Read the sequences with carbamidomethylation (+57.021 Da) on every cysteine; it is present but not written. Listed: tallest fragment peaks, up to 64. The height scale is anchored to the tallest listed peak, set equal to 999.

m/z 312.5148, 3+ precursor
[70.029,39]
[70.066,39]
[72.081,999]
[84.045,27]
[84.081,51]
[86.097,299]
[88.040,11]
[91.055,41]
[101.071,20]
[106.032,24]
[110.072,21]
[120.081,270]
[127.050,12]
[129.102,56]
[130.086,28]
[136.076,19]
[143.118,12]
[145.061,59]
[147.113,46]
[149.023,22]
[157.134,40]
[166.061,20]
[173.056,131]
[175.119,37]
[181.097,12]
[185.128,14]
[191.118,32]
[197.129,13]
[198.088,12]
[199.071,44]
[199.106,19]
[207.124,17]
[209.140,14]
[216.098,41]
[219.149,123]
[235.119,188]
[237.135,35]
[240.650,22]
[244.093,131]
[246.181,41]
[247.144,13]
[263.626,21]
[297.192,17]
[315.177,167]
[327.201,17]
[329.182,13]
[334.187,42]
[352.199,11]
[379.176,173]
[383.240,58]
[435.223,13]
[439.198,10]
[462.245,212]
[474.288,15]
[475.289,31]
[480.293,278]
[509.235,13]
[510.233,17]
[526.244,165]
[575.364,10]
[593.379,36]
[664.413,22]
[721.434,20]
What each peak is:
y1 +K	147.113
y2 +V	246.181
y3 +H	383.240
y4 +P	480.293
y4^2	240.650
y5 +L	593.379
y5^2	297.192
y6 +A	664.413
y7 +G	721.434
y1-H2O	129.102
y1-NH3	130.086
int DG-CO	145.061
int AL-CO	157.134
int DG	173.056
int AL	185.128
int PH-CO	207.124
int HV-CO	209.140
int PH	235.119
int HV	237.135
int DGA	244.093
int PHV	334.187
P immonium	70.066
V immonium	72.081
K-NH3 immonium	84.081
L/I immonium	86.097
D immonium	88.040
H immonium	110.072
Putative peptide: VDGALPHVK
Confidence: 0.99
Modified residues: none; Error: -1.1 ppm; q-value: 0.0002; Source protein: Endopeptidase PepO (pepO, D8DYM9); Location: 635-643; Precursor neutral mass: 934.523 Da

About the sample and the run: The origin of the sample is Segatella baroniae B14. Experimental condition: strain: B14; material: cells; medium: M2-B. The protease used was trypsin. Setup: Q Exactive HF, HCD.